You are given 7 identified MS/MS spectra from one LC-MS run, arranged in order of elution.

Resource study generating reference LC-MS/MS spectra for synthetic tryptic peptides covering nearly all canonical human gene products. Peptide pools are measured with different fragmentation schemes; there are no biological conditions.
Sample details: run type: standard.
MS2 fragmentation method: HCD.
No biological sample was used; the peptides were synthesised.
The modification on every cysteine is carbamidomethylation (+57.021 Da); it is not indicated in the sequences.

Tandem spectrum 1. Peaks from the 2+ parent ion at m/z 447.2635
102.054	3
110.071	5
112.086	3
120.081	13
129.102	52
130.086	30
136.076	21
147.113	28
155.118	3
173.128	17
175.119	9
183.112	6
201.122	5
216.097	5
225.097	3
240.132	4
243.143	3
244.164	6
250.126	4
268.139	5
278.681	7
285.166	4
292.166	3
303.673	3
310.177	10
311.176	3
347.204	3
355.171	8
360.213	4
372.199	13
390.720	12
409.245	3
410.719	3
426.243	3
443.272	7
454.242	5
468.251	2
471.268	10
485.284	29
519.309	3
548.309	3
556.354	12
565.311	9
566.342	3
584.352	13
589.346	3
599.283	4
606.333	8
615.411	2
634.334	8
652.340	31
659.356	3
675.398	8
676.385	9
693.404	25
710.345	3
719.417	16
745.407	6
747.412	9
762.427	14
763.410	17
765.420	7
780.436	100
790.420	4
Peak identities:
* 147.11 = y1 +K
* 310.18 = y2 +Y
* 409.25 = y3 +V
* 693.40 = y5 +QR
* 347.20 = y5++
* 780.44 = y6 +S
* 390.72 = y6++
* 201.12 = b2 +LS
* 485.28 = b4 +QR
* 243.14 = b4++
* 584.35 = b5 +V
* 747.41 = b6 +Y
* 129.10 = y1-H2O
* 130.09 = y1-NH3
* 292.17 = y2-H2O
* 676.39 = y5-NH3
* 762.43 = y6-H2O
* 763.41 = y6-NH3
* 183.11 = b2-H2O
* 311.18 = b3-H2O
* 468.25 = b4-NH3
* 566.34 = b5-H2O
* 173.13 = a2
* 556.35 = a5
* 719.42 = a6
* 216.10 = internal SQ
* 285.17 = internal QR
* 372.20 = internal SQR
* 471.27 = internal SQRV
* 112.09 = imm. R-NH3
* 136.08 = imm. Y
Best hit: LSQRVYK
Reliability: 0.95

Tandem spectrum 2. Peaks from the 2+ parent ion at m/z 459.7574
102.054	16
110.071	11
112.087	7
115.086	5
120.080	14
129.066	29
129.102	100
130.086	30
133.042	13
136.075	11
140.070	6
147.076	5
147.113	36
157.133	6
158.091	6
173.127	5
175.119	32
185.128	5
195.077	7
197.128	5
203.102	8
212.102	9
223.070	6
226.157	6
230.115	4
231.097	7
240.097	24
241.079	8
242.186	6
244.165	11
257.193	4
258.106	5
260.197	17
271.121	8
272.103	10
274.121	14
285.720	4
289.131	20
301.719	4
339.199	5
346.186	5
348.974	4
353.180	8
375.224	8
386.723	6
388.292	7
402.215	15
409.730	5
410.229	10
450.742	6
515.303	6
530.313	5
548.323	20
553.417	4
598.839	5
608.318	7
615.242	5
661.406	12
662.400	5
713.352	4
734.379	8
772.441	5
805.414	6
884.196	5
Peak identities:
* 147.11 = y1 +K
* 260.20 = y2 +L
* 388.29 = y3 +K
* 548.32 = y4 +C
* 661.41 = y5 +L
* 258.11 = b2 +EQ
* 129.10 = y1-H2O
* 130.09 = y1-NH3
* 242.19 = y2-H2O
* 530.31 = y4-H2O
* 772.44 = y6-NH3
* 386.72 = y6-NH3++
* 240.10 = b2-H2O
* 241.08 = b2-NH3
* 353.18 = b3-H2O
* 102.05 = a1
* 230.12 = a2
* 402.22 = internal LCK
* 515.30 = internal LCKL
* 133.04 = imm. C(cam)
Best hit: EQLCKLK
Reliability: 0.99

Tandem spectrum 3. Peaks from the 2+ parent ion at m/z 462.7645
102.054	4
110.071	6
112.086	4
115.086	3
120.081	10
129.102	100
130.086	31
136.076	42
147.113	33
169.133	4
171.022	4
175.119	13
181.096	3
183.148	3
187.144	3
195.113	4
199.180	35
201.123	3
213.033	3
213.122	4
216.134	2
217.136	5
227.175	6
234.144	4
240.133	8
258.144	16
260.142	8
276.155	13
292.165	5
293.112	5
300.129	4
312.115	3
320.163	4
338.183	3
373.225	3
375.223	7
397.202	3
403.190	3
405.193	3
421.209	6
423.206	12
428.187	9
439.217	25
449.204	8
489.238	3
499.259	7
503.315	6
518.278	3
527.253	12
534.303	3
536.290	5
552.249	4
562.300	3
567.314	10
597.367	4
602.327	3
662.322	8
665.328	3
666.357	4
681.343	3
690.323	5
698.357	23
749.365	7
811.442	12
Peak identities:
* 147.11 = y1 +K
* 276.16 = y2 +E
* 439.22 = y3 +Y
* 567.31 = y4 +K
* 698.36 = y5 +M
* 811.44 = y6 +I
* 227.18 = b2 +II
* 129.10 = y1-H2O
* 130.09 = y1-NH3
* 258.14 = y2-H2O
* 421.21 = y3-H2O
* 199.18 = a2
* 260.14 = internal MK
* 292.17 = internal KY
* 293.11 = internal YE
* 373.23 = internal IMK
* 423.21 = internal MKY
* 536.29 = internal IMKY
* 552.25 = internal MKYE
* 102.05 = imm. E
* 136.08 = imm. Y
Best hit: IIMKYEK
Reliability: 0.99

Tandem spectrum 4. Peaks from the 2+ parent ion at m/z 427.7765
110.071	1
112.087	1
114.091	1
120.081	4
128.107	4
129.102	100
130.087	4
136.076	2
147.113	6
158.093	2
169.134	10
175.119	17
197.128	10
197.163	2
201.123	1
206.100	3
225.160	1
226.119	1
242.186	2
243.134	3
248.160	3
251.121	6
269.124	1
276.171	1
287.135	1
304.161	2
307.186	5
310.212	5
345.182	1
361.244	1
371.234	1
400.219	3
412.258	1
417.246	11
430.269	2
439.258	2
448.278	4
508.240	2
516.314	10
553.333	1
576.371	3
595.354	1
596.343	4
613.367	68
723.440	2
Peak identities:
* 175.12 = y1 +R
* 304.16 = y2 +E
* 417.25 = y3 +L
* 516.31 = y4 +V
* 613.37 = y5 +P
* 307.19 = y5++
* 371.23 = y6++ +K
* 242.19 = b2 +IK
* 158.09 = y1-NH3
* 287.14 = y2-NH3
* 400.22 = y3-NH3
* 595.35 = y5-H2O
* 596.34 = y5-NH3
* 225.16 = b2-NH3
* 169.13 = internal PV-CO
* 197.13 = internal PV
* 243.13 = internal LE
* 310.21 = internal PVL
* 112.09 = imm. R-NH3
Best hit: IKPVLER
Reliability: 0.99
Looks chimeric with: MFKSLTK (2+, m/z 427.74): y1 147.11, y2 248.16, y3 361.24, y4 448.28, y5 576.37, y6 723.44

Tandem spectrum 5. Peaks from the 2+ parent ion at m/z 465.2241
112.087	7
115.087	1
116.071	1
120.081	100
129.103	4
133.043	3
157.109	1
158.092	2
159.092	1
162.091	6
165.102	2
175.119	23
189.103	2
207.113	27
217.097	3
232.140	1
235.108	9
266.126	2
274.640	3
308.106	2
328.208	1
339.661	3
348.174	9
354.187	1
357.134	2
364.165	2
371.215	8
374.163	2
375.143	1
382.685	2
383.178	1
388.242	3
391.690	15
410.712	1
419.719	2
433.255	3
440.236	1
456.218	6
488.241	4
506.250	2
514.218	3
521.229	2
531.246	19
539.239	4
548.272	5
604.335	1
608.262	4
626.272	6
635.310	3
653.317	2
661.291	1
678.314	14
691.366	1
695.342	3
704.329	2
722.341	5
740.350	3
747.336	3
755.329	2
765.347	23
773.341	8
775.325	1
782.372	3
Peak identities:
* 175.12 = y1 +R
* 388.24 = y3 +GR
* 548.27 = y4 +C
* 274.64 = y4++
* 695.34 = y5 +F
* 348.17 = y5++
* 782.37 = y6 +S
* 391.69 = y6++
* 235.11 = b2 +FS
* 755.33 = b6
* 157.11 = y1-H2O
* 158.09 = y1-NH3
* 371.22 = y3-NH3
* 531.25 = y4-NH3
* 266.13 = y4-NH3++
* 678.31 = y5-NH3
* 339.66 = y5-NH3++
* 765.35 = y6-NH3
* 382.69 = y6-H2O++
* 383.18 = y6-NH3++
* 217.10 = b2-H2O
* 364.17 = b3-H2O
* 207.11 = a2
* 456.22 = precursor-H2O++
* 308.11 = internal FC
* 374.16 = internal CGR
* 521.23 = internal FCGR
* 112.09 = imm. R-NH3
* 120.08 = imm. F
* 133.04 = imm. C(cam)
Best hit: FSFCGRR
Reliability: 0.98

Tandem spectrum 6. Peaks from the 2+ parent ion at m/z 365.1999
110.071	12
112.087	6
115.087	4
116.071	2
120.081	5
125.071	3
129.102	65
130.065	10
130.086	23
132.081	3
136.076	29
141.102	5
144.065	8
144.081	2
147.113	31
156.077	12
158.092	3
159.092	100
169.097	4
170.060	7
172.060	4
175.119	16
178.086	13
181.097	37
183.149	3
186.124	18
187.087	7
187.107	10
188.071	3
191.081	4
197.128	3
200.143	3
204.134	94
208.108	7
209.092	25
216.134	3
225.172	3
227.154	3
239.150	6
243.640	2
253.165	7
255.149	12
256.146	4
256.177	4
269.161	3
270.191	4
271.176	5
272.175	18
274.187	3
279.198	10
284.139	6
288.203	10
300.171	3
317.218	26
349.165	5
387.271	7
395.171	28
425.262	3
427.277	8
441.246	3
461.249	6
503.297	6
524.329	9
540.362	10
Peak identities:
* 147.11 = y1 +K
* 204.13 = y2 +G
* 317.22 = y3 +L
* 503.30 = y4 +W
* 129.10 = y1-H2O
* 130.09 = y1-NH3
* 186.12 = y2-H2O
* 187.11 = y2-NH3
* 243.64 = y4-NH3++
* 209.09 = b2-H2O
* 395.17 = b3-H2O
* 256.15 = internal PW-CO
* 272.18 = internal WL-CO
* 284.14 = internal PW
* 300.17 = internal WL
* 159.09 = imm. W
Best hit: EPWLGK
Reliability: 0.95

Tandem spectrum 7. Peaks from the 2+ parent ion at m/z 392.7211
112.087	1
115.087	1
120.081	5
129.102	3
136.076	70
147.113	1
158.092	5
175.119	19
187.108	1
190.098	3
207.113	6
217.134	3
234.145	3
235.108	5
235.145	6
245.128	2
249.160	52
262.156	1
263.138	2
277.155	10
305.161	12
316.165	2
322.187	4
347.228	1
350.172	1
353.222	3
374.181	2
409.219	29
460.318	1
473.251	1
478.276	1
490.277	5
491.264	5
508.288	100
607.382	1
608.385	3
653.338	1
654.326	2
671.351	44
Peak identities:
* 175.12 = y1 +R
* 322.19 = y2 +F
* 409.22 = y3 +S
* 508.29 = y4 +V
* 671.35 = y5 +Y
* 277.16 = b2 +LY
* 158.09 = y1-NH3
* 305.16 = y2-NH3
* 490.28 = y4-H2O
* 491.26 = y4-NH3
* 653.34 = y5-H2O
* 654.33 = y5-NH3
* 249.16 = a2
* 187.11 = internal VS
* 207.11 = internal SF-CO
* 235.11 = internal SF
* 235.15 = internal YV-CO
* 263.14 = internal YV
* 350.17 = internal YVS
* 112.09 = imm. R-NH3
* 120.08 = imm. F
* 136.08 = imm. Y
Best hit: LYVSFR
Reliability: 0.99